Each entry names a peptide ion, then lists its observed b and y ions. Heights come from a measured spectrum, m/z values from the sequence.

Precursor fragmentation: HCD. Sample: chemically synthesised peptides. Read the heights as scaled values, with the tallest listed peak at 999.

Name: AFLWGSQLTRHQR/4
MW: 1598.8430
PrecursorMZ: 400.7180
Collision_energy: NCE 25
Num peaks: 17
175.1190 50 y1
219.1128 140 b2
332.1969 20 b3
342.5248 10 y8^3
349.1963 80 y5^2
361.5320 10 y9^3
405.7383 230 y6^2
423.5584 40 y10^3
440.2365 20 y3
461.2531 100 y11^3
469.7676 140 y7^2
513.2836 90 y8^2
518.2762 100 b4
541.7943 999 y9^2
575.2977 20 b5
634.8340 569 y10^2
691.3760 20 y11^2

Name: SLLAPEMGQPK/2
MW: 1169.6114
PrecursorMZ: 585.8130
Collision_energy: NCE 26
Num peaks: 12
201.1234 350 b2
244.1656 40 y2
314.2074 509 b3
385.2445 160 b4
393.6944 440 y7^2
429.2129 70 y8^2
485.7549 20 y9^2
560.2861 40 y5
689.3287 30 y6
786.3815 999 y7
857.4186 330 y8
970.5026 210 y9

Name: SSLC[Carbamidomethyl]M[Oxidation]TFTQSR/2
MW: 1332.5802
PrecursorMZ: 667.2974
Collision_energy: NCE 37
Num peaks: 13
175.0713 190 b2
175.1190 260 y1
262.1510 270 y2
288.1554 60 b3
390.2096 230 y3
448.1860 40 b4
491.2572 629 y4
523.7233 90 y8^2
638.3256 669 y5
739.3734 999 y6
886.4088 290 y7
1046.4393 230 y8
1159.5234 30 y9

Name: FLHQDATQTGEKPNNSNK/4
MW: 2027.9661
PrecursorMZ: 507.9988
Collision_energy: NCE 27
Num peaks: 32
147.1128 40 y1
261.1598 40 b2
321.1557 60 b5^2
337.1668 20 y6^2
348.1878 20 y3
356.6743 70 b6^2
363.5159 40 y10^3
398.2187 40 b3
401.2143 40 y7^2
407.1981 90 b7^2
462.2307 80 y4
465.7356 20 y8^2
471.2274 50 b8^2
485.2405 20 b13^3
494.2463 519 y9^2
501.9060 60 y14^3
521.7513 30 b9^2
523.2548 10 b14^3
526.2772 20 b4
544.7702 999 y10^2
590.2798 10 y16^3
608.7994 250 y11^2
627.9731 10 y17^3
628.2941 30 b17^3
641.3042 90 b5
659.3233 90 y12^2
673.3264 200 y6
712.3413 250 b6
801.4213 20 y7
813.3890 100 b7
941.4476 30 b8
987.4854 20 y9

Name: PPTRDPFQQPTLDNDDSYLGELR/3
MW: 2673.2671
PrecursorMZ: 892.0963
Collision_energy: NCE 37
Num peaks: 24
175.1190 380 y1
288.2030 490 y2
294.1792 100 y5^2
406.2085 180 b7^2
452.2616 140 b4
470.2378 500 b8^2
474.2671 380 y4
534.2671 340 b9^2
567.2885 639 b5
587.3511 220 y5
633.3173 70 b11^2
750.4145 170 y6
804.3810 70 y14^2
811.4097 320 b7
837.4465 999 y7
939.4683 699 b8
952.4734 619 y8
1067.5004 879 y9
1181.5433 519 y10
1289.1144 140 y22^2
1296.5702 569 y11
1409.6543 350 y12
1510.7020 180 y13
1607.7812 420 b14

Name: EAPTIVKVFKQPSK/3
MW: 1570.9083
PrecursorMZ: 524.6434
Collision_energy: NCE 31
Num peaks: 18
147.1128 103 y1
201.0870 154 b2
234.1448 51 y2
294.1792 128 y5^2
331.1976 359 y3
367.7134 77 y6^2
417.2476 77 y7^2
459.2562 77 y4
481.2951 231 y8^2
530.8293 384 y9^2
587.3713 564 y10^2
637.8952 923 y11^2
686.4216 999 y12^2
721.9401 26 y13^2
734.4196 256 y6
833.4880 205 y7
961.5829 128 y8
1060.6514 77 y9

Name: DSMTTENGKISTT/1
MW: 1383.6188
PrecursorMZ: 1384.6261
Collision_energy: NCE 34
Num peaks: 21
203.0663 50 b2
221.1132 20 y2
308.1452 20 y3
334.1067 140 b3
421.2293 20 y4
435.1544 360 b4
536.2021 100 b5
549.3243 340 y5
606.3457 470 y6
665.2447 210 b6
720.3887 270 y7
779.2876 120 b7
836.3091 360 b8
849.4312 120 y8
950.4789 80 y9
964.4041 150 b9
1051.5266 70 y10
1077.4882 999 b10
1164.5201 170 b11
1265.5677 60 b12
1269.5991 60 y12

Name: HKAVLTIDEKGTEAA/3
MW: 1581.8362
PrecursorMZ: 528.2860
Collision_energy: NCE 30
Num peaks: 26
161.0921 579 y2
266.1612 210 b2
275.1790 130 b5^2
325.7029 220 b6^2
337.1983 100 b3
382.2449 180 b7^2
436.2667 250 b4
439.7584 210 b8^2
467.2298 50 y9^2
504.2797 70 b9^2
549.3508 390 b5
568.3271 50 b10^2
576.2988 140 y6
596.8379 40 b11^2
623.8299 30 y12^2
647.3617 190 b12^2
650.3984 539 b6
705.3414 260 y7
711.8830 759 b13^2
747.4016 460 b14^2
763.4825 120 b7
820.3683 999 y8
878.5094 100 b8
933.4524 320 y9
1007.5520 90 b9
1034.5000 100 y10

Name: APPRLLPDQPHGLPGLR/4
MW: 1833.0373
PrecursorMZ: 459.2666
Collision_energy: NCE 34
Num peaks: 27
169.0972 130 b2
175.1190 140 y1
221.6423 60 y4^2
268.1712 30 b5^2
288.2030 10 y2
324.7132 30 b6^2
345.2245 30 y3
375.2245 320 y7^2
396.2158 30 y11^3
422.2510 40 b4
423.7509 230 y8^2
442.2773 519 y4
487.7802 50 y9^2
523.6389 10 y14^3
535.3351 50 b5
545.2936 40 y10^2
555.3613 100 y5
555.9897 999 y15^3
588.3407 240 y16^3
593.8200 220 y11^2
612.3828 699 y6
648.4191 40 b6
650.3621 10 y12^2
749.4417 250 y7
846.4944 280 y8
974.5530 10 y9
1089.5800 10 y10

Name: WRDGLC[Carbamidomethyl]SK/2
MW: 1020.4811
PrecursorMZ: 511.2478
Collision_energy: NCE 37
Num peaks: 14
147.1128 480 y1
234.1448 569 y2
314.6637 30 b5^2
343.1877 190 b2
394.1755 270 y3
418.2082 20 y7^2
458.2146 170 b3
515.2361 300 b4
564.2810 100 y5
628.3202 999 b5
679.3079 130 y6
788.3508 310 b6
835.4091 60 y7
875.3829 140 b7

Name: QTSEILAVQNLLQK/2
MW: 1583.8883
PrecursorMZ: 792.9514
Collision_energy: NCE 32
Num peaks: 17
147.1128 200 y1
230.1135 300 b2
275.1714 170 y2
388.2554 280 y3
446.1881 250 b4
501.3395 90 y4
559.2722 110 b5
615.3824 240 y5
672.3563 50 b6
743.4410 400 y6
842.5094 490 y7
913.5466 999 y8
1026.6306 979 y9
1139.7147 270 y10
1268.7573 70 y11
1355.7893 230 y12
1456.8369 40 y13

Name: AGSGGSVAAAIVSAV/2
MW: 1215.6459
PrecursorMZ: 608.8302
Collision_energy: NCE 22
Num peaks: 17
118.0863 333 y1
189.1234 777 y2
276.1554 833 y3
375.2238 389 y4
417.1729 28 b6
488.3079 194 y5
516.2413 139 b7
559.3450 111 y6
587.2784 166 b8
630.3821 83 y7
658.3155 222 b9
701.4192 83 y8
729.3526 444 b10
842.4366 999 b11
941.5051 749 b12
1028.5371 361 b13
1099.5742 111 b14

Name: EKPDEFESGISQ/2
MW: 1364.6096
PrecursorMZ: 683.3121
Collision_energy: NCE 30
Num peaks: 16
147.0764 769 y1
234.1084 999 y2
258.1448 50 b2
347.1925 20 y3
404.2140 20 y4
470.2245 20 b4
491.2460 30 y5
599.2672 30 b5
620.2886 10 y6
746.3356 30 b6
875.3781 90 b7
962.4102 40 b8
1019.4316 90 b9
1108.4794 30 y10
1132.5157 120 b10
1219.5477 50 b11

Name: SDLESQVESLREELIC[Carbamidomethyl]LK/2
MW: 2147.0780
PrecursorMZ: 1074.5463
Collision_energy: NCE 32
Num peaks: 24
147.1128 158 y1
260.1969 315 y2
316.1503 263 b3
420.2275 999 y3
445.1929 210 b4
532.2249 53 b5
533.3116 315 y4
646.3956 158 y5
660.2835 53 b6
751.8521 210 b13^2
759.3519 53 b7
852.4535 315 y14^2
916.9747 158 y15^2
973.5168 579 y16^2
1060.5819 158 y8
1244.6117 53 b11
1260.6980 263 y10
1389.7406 315 y11
1488.8091 210 y12
1502.6969 263 b13
1615.7810 263 b14
1703.8997 210 y14
1728.8650 473 b15
1888.8956 53 b16